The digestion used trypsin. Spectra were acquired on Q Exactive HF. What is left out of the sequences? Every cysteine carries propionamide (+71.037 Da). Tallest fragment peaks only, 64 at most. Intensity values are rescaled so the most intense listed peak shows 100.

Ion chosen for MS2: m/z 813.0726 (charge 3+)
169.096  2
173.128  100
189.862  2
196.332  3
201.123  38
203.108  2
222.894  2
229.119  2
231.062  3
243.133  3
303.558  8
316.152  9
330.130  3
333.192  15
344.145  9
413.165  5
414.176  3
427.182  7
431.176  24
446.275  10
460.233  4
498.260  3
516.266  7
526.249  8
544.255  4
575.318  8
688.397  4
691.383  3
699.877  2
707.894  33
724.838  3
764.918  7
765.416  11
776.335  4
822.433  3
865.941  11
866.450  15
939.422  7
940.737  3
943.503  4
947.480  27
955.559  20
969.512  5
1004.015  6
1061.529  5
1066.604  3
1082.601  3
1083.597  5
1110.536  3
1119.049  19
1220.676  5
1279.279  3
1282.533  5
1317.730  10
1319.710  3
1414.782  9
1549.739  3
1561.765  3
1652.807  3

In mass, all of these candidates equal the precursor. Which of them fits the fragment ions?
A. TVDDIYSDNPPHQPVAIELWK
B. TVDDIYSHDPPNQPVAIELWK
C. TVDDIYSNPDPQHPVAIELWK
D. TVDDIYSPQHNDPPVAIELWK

Pick A, TVDDIYSDNPPHQPVAIELWK.

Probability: 0.99
Peak identities: {"333.192": "y2", "446.275": "y3", "575.318": "y4", "688.397": "y5", "955.559": "y8", "1220.676": "y10", "1317.730": "y11", "1414.782": "y12", "707.894": "y12^2+", "764.918": "y13^2+", "822.433": "y14^2+", "865.941": "y15^2+", "947.480": "y16^2+", "1004.015": "y17^2+", "1061.529": "y18^2+", "1119.049": "y19^2+", "201.123": "b2", "316.152": "b3", "431.176": "b4", "544.255": "b5", "1066.604": "y9-NH3", "1110.536": "y19-NH3^2+", "413.165": "b4-H2O", "526.249": "b5-H2O", "776.335": "b7-H2O", "173.128": "a2", "516.266": "a5", "229.119": "DI internal", "231.062": "DD internal", "243.133": "IE internal", "330.130": "VDD internal", "344.145": "DDI internal", "460.233": "PPHQ internal", "765.416": "y13^2+ 13C", "866.450": "y15^2+ 13C"}